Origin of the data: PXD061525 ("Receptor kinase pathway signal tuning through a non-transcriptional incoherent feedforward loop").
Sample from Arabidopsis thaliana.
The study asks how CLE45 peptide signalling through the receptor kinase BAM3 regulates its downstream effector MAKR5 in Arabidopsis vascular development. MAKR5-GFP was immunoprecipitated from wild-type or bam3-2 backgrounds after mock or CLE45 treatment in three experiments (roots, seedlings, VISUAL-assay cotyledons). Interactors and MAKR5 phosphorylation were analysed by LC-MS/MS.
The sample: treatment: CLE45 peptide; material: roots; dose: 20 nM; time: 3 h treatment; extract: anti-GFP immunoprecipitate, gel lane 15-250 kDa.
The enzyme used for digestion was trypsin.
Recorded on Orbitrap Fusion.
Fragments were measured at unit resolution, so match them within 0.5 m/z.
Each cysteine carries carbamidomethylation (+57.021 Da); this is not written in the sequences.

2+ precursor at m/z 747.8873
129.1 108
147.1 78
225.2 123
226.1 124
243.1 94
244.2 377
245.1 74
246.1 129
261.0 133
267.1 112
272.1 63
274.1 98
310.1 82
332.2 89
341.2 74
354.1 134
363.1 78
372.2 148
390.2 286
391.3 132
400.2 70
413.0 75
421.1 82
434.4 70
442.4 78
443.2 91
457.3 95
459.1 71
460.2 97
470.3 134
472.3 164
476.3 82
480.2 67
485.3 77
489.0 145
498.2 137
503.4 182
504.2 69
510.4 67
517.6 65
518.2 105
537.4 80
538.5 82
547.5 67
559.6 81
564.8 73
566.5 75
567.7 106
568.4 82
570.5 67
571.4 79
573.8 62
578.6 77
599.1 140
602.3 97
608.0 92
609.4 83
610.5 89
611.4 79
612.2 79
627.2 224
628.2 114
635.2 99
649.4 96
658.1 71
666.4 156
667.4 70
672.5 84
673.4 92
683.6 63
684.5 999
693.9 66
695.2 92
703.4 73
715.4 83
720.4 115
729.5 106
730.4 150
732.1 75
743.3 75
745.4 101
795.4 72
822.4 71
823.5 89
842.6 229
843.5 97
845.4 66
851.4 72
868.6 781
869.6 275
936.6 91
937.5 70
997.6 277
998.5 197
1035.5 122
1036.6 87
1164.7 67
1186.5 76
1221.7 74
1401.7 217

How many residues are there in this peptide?
Residues: 13.

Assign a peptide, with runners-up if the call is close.
1. SWSHEPVLVQANK (very strong)

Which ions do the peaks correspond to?
  868.6 y8
  244.2 y2-NH3
  997.6 y9
  869.6 y8 isotope
  627.2 b5
  998.5 y9 isotope
  498.2 b4
  246.1 a2
  1035.5 b9
  628.2 b5 isotope
  129.1 y1-H2O
  274.1 b2
  460.2 y4
  243.1 y2-H2O
  936.6 b8
  443.2 y4-NH3
  332.2 y3
  823.5 b7
  1036.6 b9 isotope
  672.5 y6
  147.1 y1
  1221.7 y11
  795.4 a7
  480.2 b4-H2O